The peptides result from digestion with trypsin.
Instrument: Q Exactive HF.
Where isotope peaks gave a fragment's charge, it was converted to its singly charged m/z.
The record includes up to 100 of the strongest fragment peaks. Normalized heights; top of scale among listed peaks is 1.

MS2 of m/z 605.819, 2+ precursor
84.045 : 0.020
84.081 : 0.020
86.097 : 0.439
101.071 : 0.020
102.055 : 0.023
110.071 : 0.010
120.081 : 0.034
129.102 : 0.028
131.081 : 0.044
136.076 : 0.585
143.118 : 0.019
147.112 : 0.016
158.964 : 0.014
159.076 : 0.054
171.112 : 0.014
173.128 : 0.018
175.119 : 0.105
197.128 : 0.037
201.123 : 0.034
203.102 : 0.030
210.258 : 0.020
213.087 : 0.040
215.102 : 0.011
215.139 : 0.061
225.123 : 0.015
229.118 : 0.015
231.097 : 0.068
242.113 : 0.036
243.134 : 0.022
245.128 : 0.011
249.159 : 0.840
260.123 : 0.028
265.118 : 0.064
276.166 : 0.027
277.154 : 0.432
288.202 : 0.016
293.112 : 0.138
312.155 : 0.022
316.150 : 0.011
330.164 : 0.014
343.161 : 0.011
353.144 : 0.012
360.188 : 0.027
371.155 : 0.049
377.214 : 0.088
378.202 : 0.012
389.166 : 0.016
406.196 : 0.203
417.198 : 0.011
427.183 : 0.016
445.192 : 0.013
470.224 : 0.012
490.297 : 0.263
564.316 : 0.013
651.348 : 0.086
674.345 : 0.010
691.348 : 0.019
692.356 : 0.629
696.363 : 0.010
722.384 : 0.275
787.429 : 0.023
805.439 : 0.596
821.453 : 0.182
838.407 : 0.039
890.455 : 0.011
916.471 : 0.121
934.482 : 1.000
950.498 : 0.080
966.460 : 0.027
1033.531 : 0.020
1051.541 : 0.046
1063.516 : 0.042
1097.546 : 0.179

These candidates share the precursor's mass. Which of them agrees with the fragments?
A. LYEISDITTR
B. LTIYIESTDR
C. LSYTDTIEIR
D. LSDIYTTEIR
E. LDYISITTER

A: LYEISDITTR.

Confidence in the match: near certain
Fragment assignments:
y1 175.119
y2 276.166
y3 377.214
y4 490.297
y6 692.356
y7 805.439
y8 934.482
y9 1097.546
b2 277.154
b3 406.196
y3-NH3 360.188
y6-H2O 674.345
y7-H2O 787.429
y8-H2O 916.471
a2 249.159
a3 378.202
int IS-CO 173.128
int IT-H2O 197.128
int IS 201.123
int TT 203.102
int IT 215.139
int EI-H2O 225.123
int DI 229.118
int EI 243.134
int YE-CO 265.118
int YE 293.112
int EIS-H2O 312.155
int ISD 316.150
int EIS 330.164
int SDIT 417.198
int EISD 445.192
immonium E-H2O 84.045
immonium L/I 86.097
immonium E 102.055
immonium Y 136.076